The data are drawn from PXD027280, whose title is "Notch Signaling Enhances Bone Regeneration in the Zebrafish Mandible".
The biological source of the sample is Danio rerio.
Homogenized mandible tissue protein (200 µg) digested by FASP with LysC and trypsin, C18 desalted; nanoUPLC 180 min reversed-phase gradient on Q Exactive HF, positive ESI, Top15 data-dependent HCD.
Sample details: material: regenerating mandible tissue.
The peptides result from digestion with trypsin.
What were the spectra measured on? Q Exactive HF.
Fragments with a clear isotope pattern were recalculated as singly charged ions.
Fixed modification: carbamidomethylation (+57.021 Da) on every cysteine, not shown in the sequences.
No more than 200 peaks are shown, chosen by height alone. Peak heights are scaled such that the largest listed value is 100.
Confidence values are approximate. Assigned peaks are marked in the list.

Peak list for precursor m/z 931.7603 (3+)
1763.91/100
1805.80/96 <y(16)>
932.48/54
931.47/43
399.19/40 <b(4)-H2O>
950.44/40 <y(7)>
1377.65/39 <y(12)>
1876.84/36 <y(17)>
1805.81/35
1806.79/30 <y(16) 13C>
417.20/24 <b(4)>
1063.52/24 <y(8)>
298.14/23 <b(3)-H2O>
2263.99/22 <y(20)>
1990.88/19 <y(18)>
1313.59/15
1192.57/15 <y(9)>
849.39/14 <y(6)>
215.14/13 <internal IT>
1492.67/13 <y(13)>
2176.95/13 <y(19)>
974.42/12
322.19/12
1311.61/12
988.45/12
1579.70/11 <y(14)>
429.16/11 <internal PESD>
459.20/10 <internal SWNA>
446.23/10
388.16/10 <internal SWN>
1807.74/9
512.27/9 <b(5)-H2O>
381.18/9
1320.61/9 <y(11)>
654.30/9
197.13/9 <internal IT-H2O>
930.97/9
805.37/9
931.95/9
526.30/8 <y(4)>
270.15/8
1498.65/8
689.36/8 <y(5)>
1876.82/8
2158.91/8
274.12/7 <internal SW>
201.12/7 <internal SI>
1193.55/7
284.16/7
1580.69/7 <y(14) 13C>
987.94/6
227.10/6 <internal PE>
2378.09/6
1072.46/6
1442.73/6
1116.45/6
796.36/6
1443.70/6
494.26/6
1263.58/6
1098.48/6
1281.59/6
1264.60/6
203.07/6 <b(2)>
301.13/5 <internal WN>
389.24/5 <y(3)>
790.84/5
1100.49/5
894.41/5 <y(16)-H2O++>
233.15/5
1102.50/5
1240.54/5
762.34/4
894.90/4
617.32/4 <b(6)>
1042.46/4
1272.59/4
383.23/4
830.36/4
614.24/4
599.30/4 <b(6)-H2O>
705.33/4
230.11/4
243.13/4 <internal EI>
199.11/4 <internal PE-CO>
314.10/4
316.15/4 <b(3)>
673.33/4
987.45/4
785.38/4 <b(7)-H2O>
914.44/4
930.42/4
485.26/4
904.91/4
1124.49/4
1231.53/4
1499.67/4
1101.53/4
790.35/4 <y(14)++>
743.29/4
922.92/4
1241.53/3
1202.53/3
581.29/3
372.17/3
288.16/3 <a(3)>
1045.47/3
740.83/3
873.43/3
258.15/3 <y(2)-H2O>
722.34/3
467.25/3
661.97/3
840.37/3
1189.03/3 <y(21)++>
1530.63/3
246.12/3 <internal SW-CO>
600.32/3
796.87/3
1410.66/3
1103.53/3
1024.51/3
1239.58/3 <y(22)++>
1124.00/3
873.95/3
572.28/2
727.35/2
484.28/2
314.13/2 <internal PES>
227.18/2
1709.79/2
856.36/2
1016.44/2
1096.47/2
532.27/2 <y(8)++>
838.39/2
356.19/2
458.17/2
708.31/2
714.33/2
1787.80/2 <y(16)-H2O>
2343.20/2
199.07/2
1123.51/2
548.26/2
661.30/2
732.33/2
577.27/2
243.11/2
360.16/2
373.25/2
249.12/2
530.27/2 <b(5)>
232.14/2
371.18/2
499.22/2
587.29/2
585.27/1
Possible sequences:
1. DSITLSWNAPESDGGAEITCYHLEK | 0.99
Molecular formula: C120H181N31O44S | Calculated monoisotopic mass: 2792.2599 Da | Mass error: -0.3 ppm | Intensity explained: 48% | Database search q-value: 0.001 | From protein: Titin isoform X1 (ttn.1, A0AC58GHJ4)